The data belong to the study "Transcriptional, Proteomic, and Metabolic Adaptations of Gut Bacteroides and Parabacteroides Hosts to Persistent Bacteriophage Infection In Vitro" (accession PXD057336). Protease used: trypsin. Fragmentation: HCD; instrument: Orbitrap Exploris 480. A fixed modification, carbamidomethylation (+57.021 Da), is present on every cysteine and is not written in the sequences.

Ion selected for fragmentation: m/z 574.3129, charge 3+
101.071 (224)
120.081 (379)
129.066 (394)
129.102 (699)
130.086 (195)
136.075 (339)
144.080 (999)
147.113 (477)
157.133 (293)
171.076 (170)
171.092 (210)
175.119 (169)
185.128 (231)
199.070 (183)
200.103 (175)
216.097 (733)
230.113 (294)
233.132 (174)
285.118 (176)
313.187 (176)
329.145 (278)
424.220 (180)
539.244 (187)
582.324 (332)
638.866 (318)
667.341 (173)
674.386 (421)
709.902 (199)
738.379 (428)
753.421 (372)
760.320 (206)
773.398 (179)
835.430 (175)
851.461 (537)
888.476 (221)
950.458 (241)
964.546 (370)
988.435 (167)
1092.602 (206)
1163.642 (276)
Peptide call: TNSAALAQILAKDYNK
Confidence: 0.99
Modified residues: none
Error: +0.8 ppm
Order not shown by the fragments: T1-N2, Y14-N15
Fragment assignments:
101.071 (224) "imm Q"
120.081 (379) "none"
129.066 (394) "none"
129.102 (699) "y1-18"
130.086 (195) "y1-17"
136.075 (339) "imm Y"
144.080 (999) "none"
147.113 (477) "y1"
157.133 (293) "internal AL-28"
171.076 (170) "none"
171.092 (210) "none"
175.119 (169) "none"
185.128 (231) "internal AL"
199.070 (183) "b2-17"
200.103 (175) "internal AQ"
216.097 (733) "b2"
230.113 (294) "internal SAA"
233.132 (174) "none"
285.118 (176) "b3-18"
313.187 (176) "internal LAQ"
329.145 (278) "none"
424.220 (180) "y3"
539.244 (187) "y4"
582.324 (332) "y10(2+)"
638.866 (318) "y11(2+)"
667.341 (173) "y5"
674.386 (421) "y12(2+)"
709.902 (199) "y13(2+)"
738.379 (428) "y6"
753.421 (372) "y14(2+)"
760.320 (206) "none"
773.398 (179) "none"
835.430 (175) "none"
851.461 (537) "y7"
888.476 (221) "none"
950.458 (241) "none"
964.546 (370) "y8"
988.435 (167) "none"
1092.602 (206) "y9"
1163.642 (276) "y10"